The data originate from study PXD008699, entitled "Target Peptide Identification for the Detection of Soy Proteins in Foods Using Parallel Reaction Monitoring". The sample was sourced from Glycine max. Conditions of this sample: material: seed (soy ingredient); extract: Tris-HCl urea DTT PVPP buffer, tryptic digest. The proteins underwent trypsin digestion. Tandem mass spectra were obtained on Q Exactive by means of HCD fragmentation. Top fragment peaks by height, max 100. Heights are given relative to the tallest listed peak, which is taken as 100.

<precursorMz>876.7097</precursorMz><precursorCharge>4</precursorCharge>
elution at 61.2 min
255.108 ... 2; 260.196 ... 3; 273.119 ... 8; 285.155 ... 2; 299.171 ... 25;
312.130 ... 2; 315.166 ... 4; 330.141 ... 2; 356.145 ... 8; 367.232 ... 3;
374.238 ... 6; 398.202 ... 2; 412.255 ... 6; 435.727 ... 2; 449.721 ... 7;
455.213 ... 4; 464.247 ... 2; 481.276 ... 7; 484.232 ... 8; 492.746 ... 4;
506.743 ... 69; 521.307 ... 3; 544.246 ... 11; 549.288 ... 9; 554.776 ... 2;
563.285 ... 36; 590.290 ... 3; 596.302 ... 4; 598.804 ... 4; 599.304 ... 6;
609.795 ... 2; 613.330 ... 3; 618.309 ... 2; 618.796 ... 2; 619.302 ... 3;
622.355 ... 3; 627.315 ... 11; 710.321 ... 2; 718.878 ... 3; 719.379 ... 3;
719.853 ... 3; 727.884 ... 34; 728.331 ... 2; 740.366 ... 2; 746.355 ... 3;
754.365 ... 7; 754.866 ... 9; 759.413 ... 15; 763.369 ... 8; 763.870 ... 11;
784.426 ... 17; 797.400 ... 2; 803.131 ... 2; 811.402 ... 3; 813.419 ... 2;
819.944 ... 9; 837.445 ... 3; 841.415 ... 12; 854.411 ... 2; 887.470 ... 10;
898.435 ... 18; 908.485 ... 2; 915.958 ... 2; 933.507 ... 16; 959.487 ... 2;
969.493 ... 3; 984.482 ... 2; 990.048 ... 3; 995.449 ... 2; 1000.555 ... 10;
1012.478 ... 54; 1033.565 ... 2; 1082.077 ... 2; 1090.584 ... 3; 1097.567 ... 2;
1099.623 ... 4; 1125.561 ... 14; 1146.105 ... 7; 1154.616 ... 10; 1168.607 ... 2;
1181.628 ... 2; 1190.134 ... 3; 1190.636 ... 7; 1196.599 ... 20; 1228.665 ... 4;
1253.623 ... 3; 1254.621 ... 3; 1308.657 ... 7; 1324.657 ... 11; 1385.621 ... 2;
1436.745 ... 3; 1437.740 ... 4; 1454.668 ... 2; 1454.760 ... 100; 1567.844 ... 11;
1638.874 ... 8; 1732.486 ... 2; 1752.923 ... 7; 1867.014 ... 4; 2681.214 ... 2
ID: [+57.0215]-TNDRPSIGNLAGANSLLNALPEEVIQHTFNLK
Conf.: 0.70
Not ruled out: something unlisted (0.30)
Neutral mass: 3502.810 Da
Identified fragments:
* 255.11 = b2-H2O
* 260.20 = y2
* 273.12 = b2
* 285.16 = internal IGN
* 299.17 = internal NLA
* 315.17 = internal NSL
* 330.14 = internal GANS
* 356.15 = internal PEE
* 374.24 = y3
* 412.26 = internal LLNA
* 435.73 = y7-NH3++
* 449.72 = b8++
* 455.21 = internal PEEV
* 506.74 = b9++
* 521.31 = y4
* 544.25 = b4
* 554.78 = b10-NH3++
* 563.29 = b10++
* 590.29 = b11-NH3++
* 598.80 = b11++
* 618.31 = b12-H2O++
* 618.80 = b12-NH3++
* 619.30 = b12-NH3++ M+1
* 622.36 = y5
* 627.32 = b12++
* 710.32 = b6-H2O
* 718.88 = y12-H2O++
* 719.38 = y12-H2O++ M+1
* 719.85 = b14++
* 727.88 = y12++
* 728.33 = b6
* 754.37 = b15-H2O++
* 754.87 = b15-H2O++ M+1
* 759.41 = y6
* 763.37 = b15++
* 763.87 = b15++ M+1
* 784.43 = y13++
* 811.40 = b16-NH3++
* 813.42 = a7
* 819.94 = y14++
* 841.42 = b7
* 887.47 = y7
* 898.44 = b8
* 933.51 = y16++
* 984.48 = a9
* 990.05 = y17++
* 995.45 = b9-NH3
* 1000.56 = y8
* 1012.48 = b9
* 1033.57 = y18++
* 1082.08 = y19-NH3++
* 1090.58 = y19++
* 1097.57 = a10
* 1099.62 = y9
* 1125.56 = b10
* 1146.11 = y21-NH3++
* 1154.62 = y21++
* 1168.61 = precursor+++
* 1181.63 = y22-NH3++
* 1190.13 = y22++
* 1190.64 = y22++ M+1
* 1196.60 = b11
* 1228.67 = y10
* 1253.62 = b12
* 1254.62 = b12 M+1
* 1324.66 = b13
* 1436.75 = y12-H2O
* 1437.74 = y12-NH3
* 1454.76 = y12
* 1567.84 = y13
* 1638.87 = y14
* 1752.92 = y15